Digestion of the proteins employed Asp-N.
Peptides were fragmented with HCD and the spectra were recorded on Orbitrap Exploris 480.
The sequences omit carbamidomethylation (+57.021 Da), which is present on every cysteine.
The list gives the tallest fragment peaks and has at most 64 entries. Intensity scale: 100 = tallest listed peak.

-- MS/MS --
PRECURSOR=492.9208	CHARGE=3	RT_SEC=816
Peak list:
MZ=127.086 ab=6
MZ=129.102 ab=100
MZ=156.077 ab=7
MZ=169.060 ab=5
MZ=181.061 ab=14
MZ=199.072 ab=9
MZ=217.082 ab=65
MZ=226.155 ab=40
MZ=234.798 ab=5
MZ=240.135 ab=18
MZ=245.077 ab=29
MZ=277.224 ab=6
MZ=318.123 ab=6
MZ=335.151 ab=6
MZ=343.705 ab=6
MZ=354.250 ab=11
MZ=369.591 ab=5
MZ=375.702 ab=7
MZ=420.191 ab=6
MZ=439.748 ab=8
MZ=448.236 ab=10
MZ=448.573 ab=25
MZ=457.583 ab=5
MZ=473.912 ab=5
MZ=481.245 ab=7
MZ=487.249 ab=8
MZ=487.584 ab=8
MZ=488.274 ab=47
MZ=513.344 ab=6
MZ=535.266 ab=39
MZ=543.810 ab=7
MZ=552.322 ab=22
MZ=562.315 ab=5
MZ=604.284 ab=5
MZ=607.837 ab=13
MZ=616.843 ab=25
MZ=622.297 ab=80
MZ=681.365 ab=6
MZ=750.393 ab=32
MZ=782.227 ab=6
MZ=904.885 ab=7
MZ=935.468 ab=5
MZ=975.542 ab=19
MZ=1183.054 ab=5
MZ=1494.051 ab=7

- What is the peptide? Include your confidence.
  DEEKPKKSSLCR (prob. 0.99)

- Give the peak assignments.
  [(335.151, "y2"), (448.236, "y3"), (535.266, "y4"), (622.297, "y5"), (750.393, "y6"), (375.702, "y6++"), (439.748, "y7++"), (975.542, "y8"), (488.274, "y8++"), (552.322, "y9++"), (616.843, "y10++"), (681.365, "y11++"), (245.077, "b2"), (318.123, "y2-NH3"), (604.284, "y5-H2O"), (543.810, "y9-NH3++"), (607.837, "y10-H2O++"), (217.082, "a2"), (487.249, "p-NH3+++"), (226.155, "int. KP"), (354.250, "int. KPK"), (487.584, "p-NH3+++ 13C")]

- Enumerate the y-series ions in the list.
  y2, y3, y4, y5, y6, y7, y8, y9, y10 and y11.